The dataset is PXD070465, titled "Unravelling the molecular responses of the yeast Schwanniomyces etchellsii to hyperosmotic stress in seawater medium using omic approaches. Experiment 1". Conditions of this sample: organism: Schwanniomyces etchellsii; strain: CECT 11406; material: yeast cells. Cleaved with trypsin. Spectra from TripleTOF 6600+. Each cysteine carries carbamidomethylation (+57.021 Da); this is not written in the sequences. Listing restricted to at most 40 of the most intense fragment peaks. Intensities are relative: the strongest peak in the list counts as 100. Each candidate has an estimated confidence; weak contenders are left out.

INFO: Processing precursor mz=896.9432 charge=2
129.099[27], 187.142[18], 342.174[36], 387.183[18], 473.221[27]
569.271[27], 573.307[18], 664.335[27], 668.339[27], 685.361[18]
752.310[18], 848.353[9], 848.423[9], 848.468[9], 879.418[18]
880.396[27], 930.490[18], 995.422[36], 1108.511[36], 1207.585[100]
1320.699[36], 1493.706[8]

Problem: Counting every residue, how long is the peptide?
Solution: 15 amino acid residues.

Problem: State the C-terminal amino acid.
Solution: Residue: lysine (K).

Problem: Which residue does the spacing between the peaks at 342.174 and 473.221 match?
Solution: Gap 131.047: methionine (M), residue mass 131.040.

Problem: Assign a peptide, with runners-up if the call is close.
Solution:
#1 NINMLVIDSEPYQEK (confidence 99%)

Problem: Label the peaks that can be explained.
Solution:
664.335 y5
880.396 y7 +SE
995.422 y8 +D
1108.511 y9 +I
1207.585 y10 +V
342.174 b3 +NIN
473.221 b4 +M
685.361 b6 +LV
387.183 y3-17
569.271 b5-17
668.339 b6-17

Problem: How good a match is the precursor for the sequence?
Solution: By calculation the m/z is 896.9429, which means an error of +0.3 ppm.

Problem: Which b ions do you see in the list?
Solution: b3, b4 and b6.

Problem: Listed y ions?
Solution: y5, y7, y8, y9 and y10.

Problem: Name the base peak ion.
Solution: The peak at m/z 1207.585 comes from y10, that is, the last 10 residues (VIDSEPYQEK), charge 1+.